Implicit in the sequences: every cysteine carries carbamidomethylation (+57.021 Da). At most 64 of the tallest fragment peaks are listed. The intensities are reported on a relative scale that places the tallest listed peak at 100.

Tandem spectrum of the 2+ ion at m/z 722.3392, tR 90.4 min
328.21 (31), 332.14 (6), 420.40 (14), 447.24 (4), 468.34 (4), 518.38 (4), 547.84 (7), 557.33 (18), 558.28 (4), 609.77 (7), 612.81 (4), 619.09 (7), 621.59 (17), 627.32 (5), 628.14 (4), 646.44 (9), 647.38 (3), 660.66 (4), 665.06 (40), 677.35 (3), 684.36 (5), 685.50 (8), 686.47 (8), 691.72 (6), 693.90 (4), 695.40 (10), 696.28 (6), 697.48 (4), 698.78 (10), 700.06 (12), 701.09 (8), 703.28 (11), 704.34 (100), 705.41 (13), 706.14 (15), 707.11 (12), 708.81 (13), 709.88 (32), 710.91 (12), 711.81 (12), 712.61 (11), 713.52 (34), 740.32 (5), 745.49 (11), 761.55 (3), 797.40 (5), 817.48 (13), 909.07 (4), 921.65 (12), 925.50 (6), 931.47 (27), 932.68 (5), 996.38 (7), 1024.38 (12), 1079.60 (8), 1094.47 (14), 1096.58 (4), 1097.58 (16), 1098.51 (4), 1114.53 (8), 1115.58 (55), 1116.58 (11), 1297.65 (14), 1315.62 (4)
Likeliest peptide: DSFYNIFHCLK (0.99)
Modified residues: only the fixed ones
Formula: C67H94N16O18S
Monoisotopic mass: 1442.6653 Da
Precursor mass error: -1.0 ppm
Matched intensity: 44%
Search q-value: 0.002
Taxon: Saccharomyces cerevisiae
Observed mass: 1442.664 Da
Fragment matches:
  332.14 b3-H2O+
  420.40 y3+
  547.84 y8++
  557.33 y4+
  558.28 y4+ isotope
  621.59 y9++
  627.32 b5+
  665.06 y10++
  704.34 y5+
  705.41 y5+ isotope
  713.52 precursor-H2O++
  740.32 b6+
  817.48 y6+
  931.47 y7+
  996.38 a8+
  1024.38 b8+
  1094.47 y8+
  1297.65 b10+

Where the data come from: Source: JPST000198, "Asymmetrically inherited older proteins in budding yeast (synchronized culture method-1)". The sample analysed here came from Saccharomyces cerevisiae. Sample conditions: material: mother cells; treatment: alpha-factor synchronization; time: one cell cycle after G1 release; fraction: fraction 16. The digest was prepared with trypsin. MS used: LTQ Orbitrap. Fragments were measured at unit resolution, so match them within 0.5 m/z.